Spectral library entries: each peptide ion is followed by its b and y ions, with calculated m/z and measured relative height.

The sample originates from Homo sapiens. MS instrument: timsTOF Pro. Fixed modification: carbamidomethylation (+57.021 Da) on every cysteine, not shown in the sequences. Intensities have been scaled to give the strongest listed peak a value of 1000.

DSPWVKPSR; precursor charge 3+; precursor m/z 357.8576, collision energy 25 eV
> {359.2037, 982} = y(3)
> {386.7269, 404} = y(6)++
> {435.2532, 247} = y(7)++
> {478.7693, 462} = y(8)++
> {487.2987, 278} = y(4)
> {586.3671, 1000} = y(5)
> {772.4464, 704} = y(6)

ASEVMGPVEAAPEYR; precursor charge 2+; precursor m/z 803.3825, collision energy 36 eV
> {288.1190, 1000} = b(3)
> {338.1823, 211} = y(2)
> {387.1874, 390} = b(4)
> {518.2279, 371} = b(5)
> {564.2776, 296} = y(4)
> {575.2494, 620} = b(6)
> {635.3148, 474} = y(5)
> {672.3021, 418} = b(7)
> {706.3519, 357} = y(6)
> {771.3705, 408} = b(8)
> {835.3945, 244} = y(7)
> {900.4131, 178} = b(9)
> {934.4629, 446} = y(8)
> {971.4503, 319} = b(10)
> {1031.5156, 648} = y(9)
> {1042.4874, 484} = b(11)
> {1088.5371, 277} = y(10)
> {1219.5776, 230} = y(11)

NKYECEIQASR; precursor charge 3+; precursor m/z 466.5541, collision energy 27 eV
> {262.1510, 1000} = y(2)
> {333.1881, 456} = y(3)
> {412.6658, 745} = b(6)++
> {461.2467, 423} = y(4)
> {535.2511, 329} = b(4)
> {574.3307, 604} = y(5)
> {578.2586, 443} = y(9)++
> {695.2817, 543} = b(5)
> {703.3734, 537} = y(6)
> {824.3243, 60} = b(6)